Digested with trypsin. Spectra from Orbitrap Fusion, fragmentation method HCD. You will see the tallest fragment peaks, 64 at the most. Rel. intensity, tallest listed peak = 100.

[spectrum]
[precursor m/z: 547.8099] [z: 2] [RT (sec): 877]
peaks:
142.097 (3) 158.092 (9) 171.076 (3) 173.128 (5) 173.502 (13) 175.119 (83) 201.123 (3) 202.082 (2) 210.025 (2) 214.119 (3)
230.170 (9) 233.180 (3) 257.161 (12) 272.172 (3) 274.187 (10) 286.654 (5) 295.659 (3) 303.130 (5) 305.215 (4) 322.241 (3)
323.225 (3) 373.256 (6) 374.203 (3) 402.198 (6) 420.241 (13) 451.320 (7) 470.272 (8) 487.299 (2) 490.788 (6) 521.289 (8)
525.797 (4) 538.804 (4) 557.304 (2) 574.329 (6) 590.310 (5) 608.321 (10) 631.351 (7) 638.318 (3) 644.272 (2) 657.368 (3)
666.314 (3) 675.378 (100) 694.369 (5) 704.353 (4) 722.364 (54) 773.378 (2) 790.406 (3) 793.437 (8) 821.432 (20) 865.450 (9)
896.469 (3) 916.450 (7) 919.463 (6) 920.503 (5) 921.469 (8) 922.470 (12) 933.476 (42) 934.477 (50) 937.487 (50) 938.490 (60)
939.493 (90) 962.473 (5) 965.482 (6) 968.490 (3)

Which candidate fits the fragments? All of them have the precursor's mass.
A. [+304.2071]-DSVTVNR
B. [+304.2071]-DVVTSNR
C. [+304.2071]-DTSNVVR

Answer: C

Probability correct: 99%
Fragment matches: [(158.092, "y1-NH3"), (175.119, "y1"), (202.082, "int. SN"), (214.119, "int. NV"), (257.161, "y2-NH3"), (274.187, "y2"), (303.130, "int. TSN"), (305.215, "intact tag"), (373.256, "y3"), (402.198, "int. TSNV"), (420.241, "b1"), (470.272, "y4-NH3"), (487.299, "y4"), (521.289, "b2"), (538.804, "precursor-H2O^2"), (557.304, "y5-NH3"), (574.329, "y5"), (590.310, "b3-H2O"), (608.321, "b3"), (657.368, "y6-H2O"), (675.378, "y6"), (694.369, "a4"), (704.353, "b4-H2O"), (722.364, "b4"), (793.437, "a5"), (821.432, "b5"), (920.503, "b6")]